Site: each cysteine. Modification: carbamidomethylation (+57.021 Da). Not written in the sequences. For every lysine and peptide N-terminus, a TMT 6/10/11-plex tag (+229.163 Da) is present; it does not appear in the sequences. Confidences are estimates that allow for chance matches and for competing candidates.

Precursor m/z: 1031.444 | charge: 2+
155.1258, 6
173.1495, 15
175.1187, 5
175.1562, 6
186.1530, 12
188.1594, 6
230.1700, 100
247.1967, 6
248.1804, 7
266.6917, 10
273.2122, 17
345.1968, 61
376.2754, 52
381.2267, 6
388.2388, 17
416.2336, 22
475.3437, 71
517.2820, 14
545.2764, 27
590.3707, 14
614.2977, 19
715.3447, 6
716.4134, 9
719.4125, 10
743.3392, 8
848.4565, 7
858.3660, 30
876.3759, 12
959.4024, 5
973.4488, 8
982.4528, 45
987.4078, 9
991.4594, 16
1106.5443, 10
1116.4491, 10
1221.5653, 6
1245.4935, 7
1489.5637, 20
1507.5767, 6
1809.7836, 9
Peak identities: 230.17 [cleaved tag], 345.20 [b1], 376.28 [y1], 388.24 [a2], 416.23 [b2], 475.34 [y2], 517.28 [a3], 545.28 [b3], 590.37 [y3], 614.30 [b4-H3PO4], 719.41 [y4], 743.34 [b5-H3PO4], 848.46 [y5], 858.37 [b6-H3PO4], 982.45 [precursor-H3PO4++], 987.41 [b7-H3PO4], 1106.54 [y7], 1116.45 [b8-H3PO4], 1221.57 [y8], 1245.49 [b9-H3PO4], 1489.56 [b11-H3PO4]
Putative IDs:
1. DAES(ph)EDEEEEDVK (prob. 99%)
Mods: phosphorylation on S4; Calculated mass: 2060.8717 Da; Cleavages seen: 10 of 12; Cleavage: one end was not made by the enzyme

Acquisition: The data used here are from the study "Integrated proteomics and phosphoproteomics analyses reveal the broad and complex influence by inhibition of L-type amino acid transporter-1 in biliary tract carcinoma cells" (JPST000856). Sample origin: Homo sapiens. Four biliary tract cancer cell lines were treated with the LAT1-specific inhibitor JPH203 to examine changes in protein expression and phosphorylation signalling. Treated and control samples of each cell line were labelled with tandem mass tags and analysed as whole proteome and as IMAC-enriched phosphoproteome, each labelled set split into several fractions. Experimental condition: strain: HuCCT1; material: biliary tract cancer cells; extract: IMAC phosphopeptide enrichment. The proteins had been digested by trypsin. Spectrometer: Q Exactive.